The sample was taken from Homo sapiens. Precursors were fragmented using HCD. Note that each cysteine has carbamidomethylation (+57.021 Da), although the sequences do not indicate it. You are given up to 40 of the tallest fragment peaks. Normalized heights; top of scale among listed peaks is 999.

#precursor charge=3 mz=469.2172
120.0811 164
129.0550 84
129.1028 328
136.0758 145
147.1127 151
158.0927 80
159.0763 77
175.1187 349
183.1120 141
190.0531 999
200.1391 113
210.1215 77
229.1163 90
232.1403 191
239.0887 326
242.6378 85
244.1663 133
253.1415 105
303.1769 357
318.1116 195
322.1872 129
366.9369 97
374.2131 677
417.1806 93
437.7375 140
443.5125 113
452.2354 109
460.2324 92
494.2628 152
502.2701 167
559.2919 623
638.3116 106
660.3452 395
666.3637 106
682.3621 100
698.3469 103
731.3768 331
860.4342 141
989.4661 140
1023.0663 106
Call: (ac)-M(ox)QVEEATGQAAGR, probability 0.99
PTMs: acetylation on the N-terminus and oxidation on M1; Formula: C55H92N18O23S; Calculated mass: 1404.6303 Da; From protein: Rho GTPase-activating protein 36 (ARHGAP36, Q6ZRI8); Protein's organism: Homo sapiens; Neutral mass: 1404.630 Da; Residues the ladder does not order: none
Peak identities: 158.0927 = y1-NH3, 159.0763 = internal TG, 175.1187 = y1, 190.0531 = b1, 229.1163 = internal VE, 232.1403 = y2, 303.1769 = y3, 318.1116 = b2, 374.2131 = y4, 417.1806 = b3, 502.2701 = y5, 559.2919 = y6, 660.3452 = y7, 731.3768 = y8, 860.4342 = y9, 989.4661 = y10